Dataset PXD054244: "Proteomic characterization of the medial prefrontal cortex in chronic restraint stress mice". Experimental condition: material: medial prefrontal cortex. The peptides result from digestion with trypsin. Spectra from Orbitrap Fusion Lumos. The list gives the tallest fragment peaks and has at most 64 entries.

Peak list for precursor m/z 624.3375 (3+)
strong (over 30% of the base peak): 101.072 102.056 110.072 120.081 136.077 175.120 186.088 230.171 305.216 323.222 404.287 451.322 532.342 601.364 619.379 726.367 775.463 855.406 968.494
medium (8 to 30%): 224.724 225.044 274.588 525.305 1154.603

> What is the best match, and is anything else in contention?
(+304.21)-VQSVGQIESYMAVR (probable, 90%)

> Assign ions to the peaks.
175.120: y1+
726.367: y6+
855.406: y7+
968.494: y8+
404.287: b1+
532.342: b2+
619.379: b3+
775.463: b5+
601.364: b3-H2O+
186.088: int GQ
101.072: immonium Q
102.056: immonium E
136.077: immonium Y
305.216: tag ion

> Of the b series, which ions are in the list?
b1, b2, b3 and b5.

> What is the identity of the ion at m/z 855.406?
m/z 855.406 is assigned as y7+, that is, the last 7 residues (ESYMAVR), charge 1+.

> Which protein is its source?
U3 small nucleolar RNA-associated protein NOL7 (Nol7, Q9D7Z3), residues 158 to 171.

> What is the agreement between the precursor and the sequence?
The error is -2.0 ppm, given a calculated m/z of 624.3387.